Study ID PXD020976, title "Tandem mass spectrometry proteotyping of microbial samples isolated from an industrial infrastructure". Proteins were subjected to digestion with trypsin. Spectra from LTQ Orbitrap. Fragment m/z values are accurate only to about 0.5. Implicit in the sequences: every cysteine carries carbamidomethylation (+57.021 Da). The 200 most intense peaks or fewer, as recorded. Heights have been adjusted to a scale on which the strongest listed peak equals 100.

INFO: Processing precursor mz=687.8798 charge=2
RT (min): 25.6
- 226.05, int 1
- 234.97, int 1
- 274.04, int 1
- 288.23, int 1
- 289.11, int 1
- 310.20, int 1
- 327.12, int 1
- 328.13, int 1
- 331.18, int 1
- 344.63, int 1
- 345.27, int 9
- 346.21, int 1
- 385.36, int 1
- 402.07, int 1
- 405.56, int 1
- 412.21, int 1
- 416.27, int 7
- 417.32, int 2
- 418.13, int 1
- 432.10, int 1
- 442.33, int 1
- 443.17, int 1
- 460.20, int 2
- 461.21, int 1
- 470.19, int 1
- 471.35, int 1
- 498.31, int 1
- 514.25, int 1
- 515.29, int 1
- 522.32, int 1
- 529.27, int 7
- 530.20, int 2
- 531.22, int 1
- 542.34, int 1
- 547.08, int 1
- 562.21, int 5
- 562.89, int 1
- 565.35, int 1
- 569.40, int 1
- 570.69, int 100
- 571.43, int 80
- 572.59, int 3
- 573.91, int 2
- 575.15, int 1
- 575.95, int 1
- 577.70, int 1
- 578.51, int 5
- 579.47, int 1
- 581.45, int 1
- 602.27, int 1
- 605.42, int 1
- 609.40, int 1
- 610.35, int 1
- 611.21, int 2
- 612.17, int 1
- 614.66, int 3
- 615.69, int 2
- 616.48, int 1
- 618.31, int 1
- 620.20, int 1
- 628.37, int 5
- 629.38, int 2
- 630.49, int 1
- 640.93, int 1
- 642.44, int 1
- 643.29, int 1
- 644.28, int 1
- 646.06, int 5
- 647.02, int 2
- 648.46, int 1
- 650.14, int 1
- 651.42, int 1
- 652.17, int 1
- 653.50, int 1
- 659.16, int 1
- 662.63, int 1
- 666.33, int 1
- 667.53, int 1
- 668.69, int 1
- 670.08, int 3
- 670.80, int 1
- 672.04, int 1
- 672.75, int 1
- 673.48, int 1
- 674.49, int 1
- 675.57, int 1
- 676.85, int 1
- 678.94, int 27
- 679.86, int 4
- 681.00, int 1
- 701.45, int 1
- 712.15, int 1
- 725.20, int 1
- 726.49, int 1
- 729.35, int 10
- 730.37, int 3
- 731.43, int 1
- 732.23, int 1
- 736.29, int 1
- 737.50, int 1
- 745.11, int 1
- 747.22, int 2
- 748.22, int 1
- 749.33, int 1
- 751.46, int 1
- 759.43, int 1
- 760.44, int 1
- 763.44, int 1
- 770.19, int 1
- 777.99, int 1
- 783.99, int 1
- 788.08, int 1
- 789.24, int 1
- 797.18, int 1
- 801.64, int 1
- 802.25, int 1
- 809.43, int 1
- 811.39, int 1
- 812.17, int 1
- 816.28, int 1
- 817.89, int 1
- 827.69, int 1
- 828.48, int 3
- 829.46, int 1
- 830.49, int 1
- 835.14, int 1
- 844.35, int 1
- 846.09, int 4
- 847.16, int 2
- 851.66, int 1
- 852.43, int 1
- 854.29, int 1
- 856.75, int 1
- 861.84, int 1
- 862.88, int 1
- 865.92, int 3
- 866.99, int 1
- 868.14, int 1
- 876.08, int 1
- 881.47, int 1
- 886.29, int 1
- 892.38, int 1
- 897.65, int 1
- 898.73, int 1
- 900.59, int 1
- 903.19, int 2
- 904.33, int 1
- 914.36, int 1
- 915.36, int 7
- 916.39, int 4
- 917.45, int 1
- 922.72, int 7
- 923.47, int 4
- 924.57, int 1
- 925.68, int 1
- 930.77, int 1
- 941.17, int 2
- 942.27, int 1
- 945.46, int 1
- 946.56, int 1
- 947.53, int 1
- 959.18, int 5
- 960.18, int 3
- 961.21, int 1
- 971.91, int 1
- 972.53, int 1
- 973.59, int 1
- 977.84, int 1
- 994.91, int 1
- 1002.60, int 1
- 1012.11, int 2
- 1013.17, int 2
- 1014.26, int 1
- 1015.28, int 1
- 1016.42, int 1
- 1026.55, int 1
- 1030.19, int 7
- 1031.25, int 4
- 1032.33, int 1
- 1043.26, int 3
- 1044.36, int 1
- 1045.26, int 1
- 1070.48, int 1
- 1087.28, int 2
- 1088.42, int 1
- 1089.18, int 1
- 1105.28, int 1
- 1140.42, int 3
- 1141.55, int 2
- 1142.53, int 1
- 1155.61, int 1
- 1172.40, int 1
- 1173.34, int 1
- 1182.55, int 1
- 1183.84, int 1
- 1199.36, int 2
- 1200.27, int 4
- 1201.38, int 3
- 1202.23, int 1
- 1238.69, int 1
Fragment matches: y3 = 345.27; y4 = 416.27; y5 = 529.27; y6 = 628.37; y7 = 729.35; y8 = 915.36; y9 = 1043.26; y10 = 1140.42; y10^2 = 570.69; b5 = 646.06; b7 = 846.09; b8 = 959.18; b9 = 1030.19; b11 = 1200.27; precursor-18^2 = 678.94; y4 isotope = 417.32; y5 isotope = 530.20; y6 isotope = 629.38; b5 isotope = 647.02; y7 isotope = 730.37; b7 isotope = 847.16; y8 isotope = 916.39; b8 isotope = 960.18; b9 isotope = 1031.25; y9 isotope = 1044.36; y10 isotope = 1141.55; b11 isotope = 1201.38
Top hit: FSPQWTVLAGLR
Est. probability: 0.99
Elemental formula: C65H99N17O16 | Calculated mass: 1373.7456 Da | Error: -0.4 ppm | Explained intensity: 52% | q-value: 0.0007 | Measured neutral mass: 1373.745 Da